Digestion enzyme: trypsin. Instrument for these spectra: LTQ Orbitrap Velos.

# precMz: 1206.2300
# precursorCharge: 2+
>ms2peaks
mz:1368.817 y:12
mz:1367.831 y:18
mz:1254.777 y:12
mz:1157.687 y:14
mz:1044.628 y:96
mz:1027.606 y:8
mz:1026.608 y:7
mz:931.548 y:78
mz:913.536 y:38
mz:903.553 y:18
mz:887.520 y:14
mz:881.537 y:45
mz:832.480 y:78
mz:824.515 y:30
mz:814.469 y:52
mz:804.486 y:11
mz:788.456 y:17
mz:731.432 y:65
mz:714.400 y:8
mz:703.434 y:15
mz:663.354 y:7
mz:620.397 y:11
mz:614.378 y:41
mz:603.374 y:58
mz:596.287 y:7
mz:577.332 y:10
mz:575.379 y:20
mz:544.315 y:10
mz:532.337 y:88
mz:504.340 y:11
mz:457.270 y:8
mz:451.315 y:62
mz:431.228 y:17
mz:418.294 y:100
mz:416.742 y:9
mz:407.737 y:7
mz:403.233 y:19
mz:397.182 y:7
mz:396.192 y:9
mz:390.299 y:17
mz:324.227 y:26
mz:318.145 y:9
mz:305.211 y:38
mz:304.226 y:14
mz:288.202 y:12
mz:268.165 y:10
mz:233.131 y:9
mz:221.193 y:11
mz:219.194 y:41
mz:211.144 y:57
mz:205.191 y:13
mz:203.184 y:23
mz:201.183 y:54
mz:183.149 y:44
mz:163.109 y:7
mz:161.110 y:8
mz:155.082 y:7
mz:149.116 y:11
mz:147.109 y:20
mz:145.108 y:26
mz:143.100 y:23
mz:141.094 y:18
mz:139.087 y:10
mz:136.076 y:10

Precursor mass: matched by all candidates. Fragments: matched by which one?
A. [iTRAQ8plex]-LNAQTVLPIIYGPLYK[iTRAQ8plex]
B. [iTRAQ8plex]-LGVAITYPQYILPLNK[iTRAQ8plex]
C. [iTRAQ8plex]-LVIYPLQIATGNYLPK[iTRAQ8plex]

A - [iTRAQ8plex]-LNAQTVLPIIYGPLYK[iTRAQ8plex].

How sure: 0.99
Annotated peaks: 136.076: Y immonium, 155.082: int GP, 183.149: int LP-CO, 211.144: int LP, 268.165: int GPL, 305.211: whole tag, 318.145: int YGP, 324.227: int LPI, 390.299: a1, 418.294: b1, 431.228: int IYGP, 451.315: y1, 504.340: a2, 532.337: b2, 575.379: a3, 603.374: b3, 614.378: y2, 703.434: a4, 714.400: b4-NH3, 731.432: b4, 804.486: a5, 814.469: b5-H2O, 824.515: y4, 832.480: b5, 881.537: y5, 903.553: a6, 913.536: b6-H2O, 931.548: b6, 1027.606: b7-NH3, 1044.628: b7, 1157.687: y7, 1254.777: b9